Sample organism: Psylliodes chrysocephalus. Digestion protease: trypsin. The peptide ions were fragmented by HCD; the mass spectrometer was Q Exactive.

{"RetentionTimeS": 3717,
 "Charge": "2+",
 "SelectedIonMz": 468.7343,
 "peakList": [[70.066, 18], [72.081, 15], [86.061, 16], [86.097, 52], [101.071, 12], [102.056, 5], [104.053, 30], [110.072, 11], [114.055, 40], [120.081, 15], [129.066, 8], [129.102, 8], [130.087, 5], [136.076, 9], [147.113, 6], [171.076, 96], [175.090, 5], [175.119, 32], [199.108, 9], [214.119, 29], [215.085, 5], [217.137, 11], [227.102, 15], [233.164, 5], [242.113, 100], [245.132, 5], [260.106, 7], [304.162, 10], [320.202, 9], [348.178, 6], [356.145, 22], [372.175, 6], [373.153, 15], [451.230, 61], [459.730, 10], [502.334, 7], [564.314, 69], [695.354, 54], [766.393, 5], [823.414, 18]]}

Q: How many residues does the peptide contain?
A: A total of 8 residues.

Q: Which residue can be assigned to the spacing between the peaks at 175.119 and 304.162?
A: That is a gap of 129.043, so it matches glutamate (E) (residue mass 129.043).

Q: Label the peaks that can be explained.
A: 175.119 y1+, 304.162 y2+, 451.230 y3+, 564.314 y4+, 695.354 y5+, 348.178 y5++, 766.393 y6+, 823.414 y7+, 114.055 b1+, 171.076 b2+, 242.113 b3+, 373.153 b4+, 86.061 a1+, 214.119 a3+, 459.730 prec-H2O++, 101.071 internal GA-CO, 129.066 internal GA, 217.137 internal ML-CO, 245.132 internal ML, 260.106 internal GAM, 86.097 Imm-L/I, 102.056 Imm-E, 104.053 Imm-M, 120.081 Imm-F

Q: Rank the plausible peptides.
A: [Acetyl]-AGAMLFER (prob. 0.99)